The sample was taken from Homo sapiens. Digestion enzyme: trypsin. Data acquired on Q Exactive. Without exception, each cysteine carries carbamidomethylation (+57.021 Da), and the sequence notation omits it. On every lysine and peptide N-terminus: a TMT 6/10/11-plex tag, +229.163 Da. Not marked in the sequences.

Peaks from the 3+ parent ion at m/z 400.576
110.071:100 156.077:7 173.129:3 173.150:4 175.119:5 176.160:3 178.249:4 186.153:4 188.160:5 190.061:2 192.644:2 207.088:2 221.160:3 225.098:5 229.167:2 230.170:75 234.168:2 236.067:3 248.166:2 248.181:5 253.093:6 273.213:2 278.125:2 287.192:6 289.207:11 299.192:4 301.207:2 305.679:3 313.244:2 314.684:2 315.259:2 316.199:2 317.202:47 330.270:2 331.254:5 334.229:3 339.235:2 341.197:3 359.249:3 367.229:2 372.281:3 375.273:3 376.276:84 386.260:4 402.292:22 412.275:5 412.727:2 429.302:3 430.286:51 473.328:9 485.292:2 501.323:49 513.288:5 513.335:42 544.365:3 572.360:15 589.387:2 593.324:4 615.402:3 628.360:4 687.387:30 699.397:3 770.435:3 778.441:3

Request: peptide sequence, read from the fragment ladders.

The precursor, m/z 400.576 with charge state 3+, has neutral mass 1198.706 Da.

The y ions, taken from the C-terminus, build up from water plus a proton (19.018):
y1 376.276: +357.258 = K(+229.16)
y2 513.335: +137.059 = H
y3 628.360: +115.025 = D
y4 699.397: +71.037 = A
y5 770.435: +71.038 = A
Interval from the last y ion to the full peptide (MH+): 429.28 = possibly L/I + S, or T + V, after taking off the terminal +229.16

b ladder (N-terminus first), start = proton (1.007):
b1 317.202: +316.195 = S with the terminal +229.16
b2 430.286: +113.084 = L/I
b3 501.323: +71.037 = A
b4 572.360: +71.037 = A
b5 687.387: +115.027 = D
Gap between the last b ion and the whole peptide (MH+, less water): 494.32 = possibly H + K(+229.16)

Calculated mass 1198.708 Da; matched peptide SIAADHK. Telling L from I takes more than these masses.

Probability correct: 0.99
Matched peaks: 110.07 Imm-H; 225.10 DH-CO internal; 230.17 tag ion; 253.09 DH internal; 289.21 a1; 305.68 y3-H2O²⁺; 314.68 y3²⁺; 317.20 b1; 341.20 y4-H2O²⁺; 359.25 y1-NH3; 376.28 y1; 402.29 a2; 412.28 b2-H2O; 412.73 b6²⁺; 430.29 b2; 473.33 a3; 501.32 b3; 513.34 y2; 544.37 a4; 572.36 b4; 628.36 y3; 687.39 b5; 699.40 y4; 770.44 y5